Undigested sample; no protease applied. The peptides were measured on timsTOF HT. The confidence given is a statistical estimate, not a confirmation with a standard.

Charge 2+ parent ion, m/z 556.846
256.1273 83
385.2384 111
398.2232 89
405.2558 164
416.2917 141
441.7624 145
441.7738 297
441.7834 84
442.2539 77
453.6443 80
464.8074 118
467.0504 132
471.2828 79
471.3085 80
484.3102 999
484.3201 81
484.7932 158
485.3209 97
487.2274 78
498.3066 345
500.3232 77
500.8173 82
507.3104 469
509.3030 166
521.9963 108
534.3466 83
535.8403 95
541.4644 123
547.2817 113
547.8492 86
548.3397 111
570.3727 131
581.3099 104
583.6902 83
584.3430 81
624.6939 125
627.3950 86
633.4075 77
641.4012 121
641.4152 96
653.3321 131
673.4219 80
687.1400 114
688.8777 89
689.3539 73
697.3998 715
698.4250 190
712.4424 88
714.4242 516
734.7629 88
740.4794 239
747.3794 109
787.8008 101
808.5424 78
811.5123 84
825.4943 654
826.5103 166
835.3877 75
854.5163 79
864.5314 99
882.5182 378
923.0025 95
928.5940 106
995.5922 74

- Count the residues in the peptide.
  Residue count: 11.

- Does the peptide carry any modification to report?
  Yes. What should be reported: acetylation on the N-terminus.

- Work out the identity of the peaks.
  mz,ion
416.2917,y(4)
928.5940,y(9)
464.8074,y(9)++
500.3232,y(10)++ +A
256.1273,b(3) +(ac)-AAA
697.3998,b(7)
825.4943,b(8) +K
882.5182,b(9) +G
441.7624,b(9)++
995.5922,b(10) +L
498.3066,b(10)++
740.4794,y(7)-H2O
581.3099,b(6)-NH3
548.3397,precursor-NH3++
471.3085,internal RSVK

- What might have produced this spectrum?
  (ac)-AAAVRSVKGLV, probability 99%